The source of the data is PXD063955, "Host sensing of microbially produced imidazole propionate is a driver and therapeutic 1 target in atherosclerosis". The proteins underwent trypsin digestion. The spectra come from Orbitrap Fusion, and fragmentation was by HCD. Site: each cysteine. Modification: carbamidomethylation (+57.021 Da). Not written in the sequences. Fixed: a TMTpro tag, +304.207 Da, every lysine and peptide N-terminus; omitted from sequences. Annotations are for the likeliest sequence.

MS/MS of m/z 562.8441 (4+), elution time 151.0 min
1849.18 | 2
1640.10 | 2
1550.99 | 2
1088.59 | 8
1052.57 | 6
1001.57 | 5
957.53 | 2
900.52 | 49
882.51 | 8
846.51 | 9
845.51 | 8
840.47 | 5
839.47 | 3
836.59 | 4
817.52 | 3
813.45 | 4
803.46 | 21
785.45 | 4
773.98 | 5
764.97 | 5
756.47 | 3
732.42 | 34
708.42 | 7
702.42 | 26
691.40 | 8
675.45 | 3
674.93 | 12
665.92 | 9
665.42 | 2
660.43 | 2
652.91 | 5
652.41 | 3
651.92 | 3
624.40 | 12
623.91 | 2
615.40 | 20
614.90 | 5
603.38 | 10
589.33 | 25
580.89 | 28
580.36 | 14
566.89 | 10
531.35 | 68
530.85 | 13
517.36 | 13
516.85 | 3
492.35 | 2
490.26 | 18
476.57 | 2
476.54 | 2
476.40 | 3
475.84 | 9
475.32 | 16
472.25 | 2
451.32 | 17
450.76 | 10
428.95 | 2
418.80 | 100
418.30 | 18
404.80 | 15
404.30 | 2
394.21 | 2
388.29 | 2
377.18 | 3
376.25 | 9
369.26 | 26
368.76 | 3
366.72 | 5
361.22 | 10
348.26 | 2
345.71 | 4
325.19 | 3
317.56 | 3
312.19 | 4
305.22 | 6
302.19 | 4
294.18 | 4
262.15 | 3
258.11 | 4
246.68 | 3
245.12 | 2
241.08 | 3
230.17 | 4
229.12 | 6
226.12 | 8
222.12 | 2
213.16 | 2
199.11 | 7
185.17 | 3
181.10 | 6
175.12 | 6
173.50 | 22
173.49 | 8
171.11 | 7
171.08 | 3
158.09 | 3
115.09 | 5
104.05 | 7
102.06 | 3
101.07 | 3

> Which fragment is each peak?
y1 +R 175.12, y2 +S 262.15, y3 +V 361.22, y4 +E 490.26, y5 +V 589.33, y6 +L 702.42, y7 +T 803.46, y8 +P 900.52, y8 2+ 450.76, y9 +T 1001.57, y10 +S 1088.59, b1 2+ +K 369.26, b2 +V 836.59, b2 2+ 418.80, b4 2+ +PQ 531.35, b5 2+ +V 580.89, b6 2+ +S 624.40, b7 2+ +T 674.93, b9 2+ +PT 773.98, y1-NH3 158.09, y2-NH3 245.12, y4-H2O 472.25, y7-H2O 785.45, y8-H2O 882.51, b6-H2O 2+ 615.40, b7-H2O 2+ 665.92, b9-H2O 2+ 764.97, internal TP-CO 171.11, internal TP-H2O 181.10, internal LV-CO 185.17, internal TP 199.11, internal LV 213.16, internal PQ 226.12, internal VE 229.12, internal PTL-H2O 294.18, internal PTL 312.19, internal VPQ 325.19, Imm-Q 101.07, Imm-E 102.06, cleaved tag 305.22

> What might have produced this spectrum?
1) KVPQVSTPTLVEVSR	0.99

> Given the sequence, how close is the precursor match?
The m/z should be 562.8435 in theory, so the error is +1.1 ppm.

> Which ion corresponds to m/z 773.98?
What appears at m/z 773.98 is b9 2+, namely the first 9 residues (KVPQVSTPT), charge 2+.

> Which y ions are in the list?
y1, y2, y3, y4, y5, y6, y7, y8, y9 and y10.